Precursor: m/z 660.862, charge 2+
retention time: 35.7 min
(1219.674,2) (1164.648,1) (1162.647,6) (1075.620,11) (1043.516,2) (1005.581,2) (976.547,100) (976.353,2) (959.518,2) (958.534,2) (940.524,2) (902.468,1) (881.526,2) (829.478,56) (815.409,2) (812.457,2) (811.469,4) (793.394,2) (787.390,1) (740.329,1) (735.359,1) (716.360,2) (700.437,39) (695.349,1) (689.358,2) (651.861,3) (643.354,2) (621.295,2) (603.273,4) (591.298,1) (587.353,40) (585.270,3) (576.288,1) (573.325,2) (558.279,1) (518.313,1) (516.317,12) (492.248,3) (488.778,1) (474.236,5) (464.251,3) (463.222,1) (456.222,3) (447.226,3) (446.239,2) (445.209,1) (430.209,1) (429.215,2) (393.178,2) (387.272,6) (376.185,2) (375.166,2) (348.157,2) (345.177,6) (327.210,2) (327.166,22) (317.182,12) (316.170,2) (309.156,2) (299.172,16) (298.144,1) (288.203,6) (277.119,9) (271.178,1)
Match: TGSVFEIAEVLR
Confidence: 99%
Other contenders: none close
Modifications: none; Monoisotopic mass: 1319.7085 Da; Matched intensity: 84%; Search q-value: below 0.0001; Protein match: Transcriptional regulator, CarD family (MXAN_2627, Q1D927); Species: Myxococcus xanthus; Observed mass: 1319.709 Da
Peaks accounted for: {"y2-NH3": 271.178, "int. FE": 277.119, "y2": 288.203, "a4": 317.182, "b4-H2O": 327.166, "b4": 345.177, "int. VFE": 376.185, "y3": 387.272, "int. SVFE": 463.222, "a5": 464.251, "b5-H2O": 474.236, "y8++": 488.778, "b5": 492.248, "y4": 516.317, "y10-NH3++": 573.325, "y5": 587.353, "b6-H2O": 603.273, "b6": 621.295, "precursor-H2O++": 651.861, "y6": 700.437, "b7-H2O": 716.360, "b8-H2O": 787.390, "y7-H2O": 811.469, "y7-NH3": 812.457, "y7": 829.478, "y8-H2O": 958.534, "y8-NH3": 959.518, "y8": 976.547, "y9": 1075.620, "y10": 1162.647, "y11": 1219.674}

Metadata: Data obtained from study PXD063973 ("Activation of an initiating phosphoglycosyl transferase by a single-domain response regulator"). The sample is from Myxococcus xanthus DK 1622. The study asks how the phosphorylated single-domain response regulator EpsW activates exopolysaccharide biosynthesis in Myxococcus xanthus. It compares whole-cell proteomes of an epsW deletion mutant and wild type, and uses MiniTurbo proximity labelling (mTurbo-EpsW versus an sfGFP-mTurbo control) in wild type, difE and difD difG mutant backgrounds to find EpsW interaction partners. Recorded for this sample: strain: DK1622 background; material: cells. Proteolysis: trypsin. Acquisition details: instrument Orbitrap Exploris 480, fragmentation HCD.